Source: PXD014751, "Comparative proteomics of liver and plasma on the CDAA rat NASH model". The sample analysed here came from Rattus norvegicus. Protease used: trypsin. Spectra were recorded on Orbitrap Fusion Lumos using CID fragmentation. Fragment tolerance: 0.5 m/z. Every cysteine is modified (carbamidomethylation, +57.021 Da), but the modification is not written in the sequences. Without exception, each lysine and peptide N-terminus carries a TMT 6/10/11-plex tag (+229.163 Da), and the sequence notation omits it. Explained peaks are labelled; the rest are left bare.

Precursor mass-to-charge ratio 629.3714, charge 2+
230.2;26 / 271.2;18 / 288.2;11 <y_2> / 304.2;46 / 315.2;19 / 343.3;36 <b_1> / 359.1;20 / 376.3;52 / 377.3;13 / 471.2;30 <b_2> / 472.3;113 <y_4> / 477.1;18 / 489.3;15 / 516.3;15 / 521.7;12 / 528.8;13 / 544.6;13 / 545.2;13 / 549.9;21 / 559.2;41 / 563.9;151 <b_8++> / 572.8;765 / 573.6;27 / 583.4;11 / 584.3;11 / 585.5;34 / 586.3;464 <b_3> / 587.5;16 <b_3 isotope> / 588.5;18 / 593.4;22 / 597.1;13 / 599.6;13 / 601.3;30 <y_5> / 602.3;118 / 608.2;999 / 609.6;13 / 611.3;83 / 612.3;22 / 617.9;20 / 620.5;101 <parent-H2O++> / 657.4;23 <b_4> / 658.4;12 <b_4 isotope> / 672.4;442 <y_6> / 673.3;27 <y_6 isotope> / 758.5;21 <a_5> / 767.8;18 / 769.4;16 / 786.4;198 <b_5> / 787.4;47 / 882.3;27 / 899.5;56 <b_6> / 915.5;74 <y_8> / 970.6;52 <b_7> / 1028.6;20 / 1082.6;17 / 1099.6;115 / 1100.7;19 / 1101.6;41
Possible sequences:
1. LQDAEIARL	0.99
PTMs: only the fixed ones | Calculated monoisotopic mass: 1256.7291 Da | Precursor mass error: -0.7 ppm | Intensity explained: 39% | Bond coverage: 8 of 8 | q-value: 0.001 | Source protein: Protein S100-A6 (S100a6, P05964) | Location: 48-56 | Observed mass: 1256.728 Da